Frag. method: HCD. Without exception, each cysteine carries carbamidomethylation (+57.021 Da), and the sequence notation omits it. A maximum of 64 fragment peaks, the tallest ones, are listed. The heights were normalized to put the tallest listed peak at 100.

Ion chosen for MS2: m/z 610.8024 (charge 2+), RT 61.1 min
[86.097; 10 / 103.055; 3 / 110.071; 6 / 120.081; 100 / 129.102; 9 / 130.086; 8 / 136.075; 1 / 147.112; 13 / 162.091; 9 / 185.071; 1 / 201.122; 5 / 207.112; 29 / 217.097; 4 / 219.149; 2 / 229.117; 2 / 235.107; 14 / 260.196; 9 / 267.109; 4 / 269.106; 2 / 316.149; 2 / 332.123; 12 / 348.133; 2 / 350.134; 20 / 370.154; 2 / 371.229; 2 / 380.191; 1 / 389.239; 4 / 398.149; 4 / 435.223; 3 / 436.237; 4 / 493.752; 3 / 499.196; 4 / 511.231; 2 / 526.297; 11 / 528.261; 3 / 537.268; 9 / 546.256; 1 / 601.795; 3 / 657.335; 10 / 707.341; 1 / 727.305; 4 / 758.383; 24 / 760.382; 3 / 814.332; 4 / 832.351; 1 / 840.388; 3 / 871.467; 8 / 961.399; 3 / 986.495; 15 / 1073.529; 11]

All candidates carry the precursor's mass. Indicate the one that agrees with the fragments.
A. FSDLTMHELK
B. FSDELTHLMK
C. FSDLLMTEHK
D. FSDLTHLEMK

Choice A, FSDLTMHELK. A count of matched b and y ions gives 15 for A, 9 for B, 11 for C and 11 for D.

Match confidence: confident
Assignments: 86.097 immonium L/I | 110.071 immonium H | 120.081 immonium F | 129.102 y1-H2O | 130.086 y1-NH3 | 147.112 y1 | 201.122 internal DL-CO | 207.112 a2 | 217.097 b2-H2O | 229.117 internal DL | 235.107 b2 | 260.196 y2 | 267.109 internal HE | 269.106 internal MH | 316.149 internal SDL | 332.123 b3-H2O | 350.134 b3 | 370.154 internal TMH | 371.229 y3-H2O | 380.191 internal HEL | 389.239 y3 | 398.149 internal MHE | 436.237 y7²⁺ | 493.752 y8²⁺ | 499.196 internal TMHE | 511.231 internal MHEL | 526.297 y4 | 528.261 y9-H2O²⁺ | 537.268 y9²⁺ | 546.256 b5-H2O | 601.795 parent-H2O²⁺ | 657.335 y5 | 758.383 y6 | 871.467 y7 | 961.399 b8 | 986.495 y8 | 1073.529 y9